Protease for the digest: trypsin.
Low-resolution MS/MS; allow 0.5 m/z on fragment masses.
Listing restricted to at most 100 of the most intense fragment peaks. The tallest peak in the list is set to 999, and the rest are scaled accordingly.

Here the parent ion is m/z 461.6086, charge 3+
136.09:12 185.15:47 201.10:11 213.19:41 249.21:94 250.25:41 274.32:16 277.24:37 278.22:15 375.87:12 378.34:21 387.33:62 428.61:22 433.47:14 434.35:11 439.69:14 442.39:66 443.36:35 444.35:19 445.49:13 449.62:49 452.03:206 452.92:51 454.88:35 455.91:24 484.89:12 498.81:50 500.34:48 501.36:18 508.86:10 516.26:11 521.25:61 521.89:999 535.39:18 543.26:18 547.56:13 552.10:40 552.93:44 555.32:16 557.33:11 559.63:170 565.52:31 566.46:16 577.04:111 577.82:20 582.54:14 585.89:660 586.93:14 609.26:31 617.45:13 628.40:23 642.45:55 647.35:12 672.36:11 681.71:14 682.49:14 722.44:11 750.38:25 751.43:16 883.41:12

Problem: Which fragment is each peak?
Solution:
* 185.15 = a2
* 213.19 = b2
* 249.21 = b4^2+
* 378.34 = b6^2+
* 387.33 = y3
* 442.39 = b7^2+
* 498.81 = b8^2+
* 500.34 = y4
* 501.36 = y4 isotope
* 521.89 = y8^2+
* 577.04 = y9-H2O^2+
* 585.89 = y9^2+
* 628.40 = y5
* 642.45 = y10^2+

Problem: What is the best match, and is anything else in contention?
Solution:
1. VIQREEQILVR (confidence 0.99)

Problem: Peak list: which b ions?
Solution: b2, b4, b6, b7 and b8.